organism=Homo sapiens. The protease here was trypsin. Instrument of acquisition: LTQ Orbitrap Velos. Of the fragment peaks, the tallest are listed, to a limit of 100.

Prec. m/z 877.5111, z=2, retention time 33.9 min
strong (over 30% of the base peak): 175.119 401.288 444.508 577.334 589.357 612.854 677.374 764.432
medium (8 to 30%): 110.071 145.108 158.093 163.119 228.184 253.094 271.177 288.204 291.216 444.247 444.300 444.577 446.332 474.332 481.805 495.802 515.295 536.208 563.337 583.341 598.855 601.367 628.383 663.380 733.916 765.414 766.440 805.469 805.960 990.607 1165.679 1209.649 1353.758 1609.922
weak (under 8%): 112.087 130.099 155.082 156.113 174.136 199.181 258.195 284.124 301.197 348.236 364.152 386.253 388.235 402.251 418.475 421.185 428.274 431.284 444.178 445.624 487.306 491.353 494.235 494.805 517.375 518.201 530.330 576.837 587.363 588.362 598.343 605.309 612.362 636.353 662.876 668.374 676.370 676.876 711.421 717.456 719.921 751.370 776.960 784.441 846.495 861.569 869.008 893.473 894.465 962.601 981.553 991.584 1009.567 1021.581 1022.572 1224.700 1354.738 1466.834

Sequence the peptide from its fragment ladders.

The precursor is at m/z 877.5111, its charge is 2+, and its neutral mass is 1753.008 Da.

y-ion series, C-terminus onward, starting at 19.018 (water plus a proton):
y1 175.119: +156.101 = R
y2 288.204: +113.085 = L/I
y3 401.288: +113.084 = L/I
y4 530.330: +129.042 = E
y5 601.367: +71.037 = A
y6 764.432: +163.065 = Y
y7 893.473: +129.041 = E
y8 1165.679: +272.206 = K(+144.10)
MH+ minus the last y ion: 588.34 = a stretch of undetermined residues

b series, N-terminal end first, starting from the mass of a proton (1.007):
b2 474.332: +473.325 = a gap that could be G + K(+144.10), after taking off the terminal +144.10
b3 589.357: +115.025 = D
b4 861.569: +272.212 = K(+144.10)
b5 990.607: +129.038 = E
b7 1224.700: +234.093 = a gap that could be A + Y, or F + S, or H + P
b8 1353.758: +129.058 = E
b9 1466.834: +113.076 = L/I
From: last b ion; to: whole peptide (MH+ - H2O); difference: 269.17 = a gap that could be L/I + R

Reading, N- to C-terminus: {473.325}DK(+144.10)EYAELLR (unresolved stretches are given as masses). Each L may be isoleucine.

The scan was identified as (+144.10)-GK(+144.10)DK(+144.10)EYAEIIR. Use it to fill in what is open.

(+144.10)-GK(+144.10) accounts for the 473.325 gap (calc. 473.321).
The whole peptide comes to 1753.010 Da, against 1753.008 measured.

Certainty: 99%
Peak identities: 112.087 [immonium R-NH3]; 145.108 [intact tag]; 158.093 [y1-NH3]; 174.136 [a1]; 175.119 [y1]; 271.177 [y2-NH3]; 288.204 [y2]; 364.152 [internal EYA]; 388.235 [internal K(+144.10)D]; 401.288 [y3]; 402.251 [internal K(+144.10)E]; 446.332 [a2]; 474.332 [b2]; 495.802 [b5^2+]; 530.330 [y4]; 577.334 [b6^2+]; 583.341 [y8^2+]; 589.357 [b3]; 601.367 [y5]; 612.854 [b7^2+]; 636.353 [internal K(+144.10)EYA]; 668.374 [b8-H2O^2+]; 677.374 [b8^2+]; 733.916 [b9^2+]; 764.432 [y6]; 776.960 [y10^2+]; 861.569 [b4]; 869.008 [p-NH3^2+]; 893.473 [y7]; 894.465 [y7 isotope]; 962.601 [a5]; 990.607 [b5]; 1165.679 [y8]; 1224.700 [b7]; 1353.758 [b8]; 1466.834 [b9]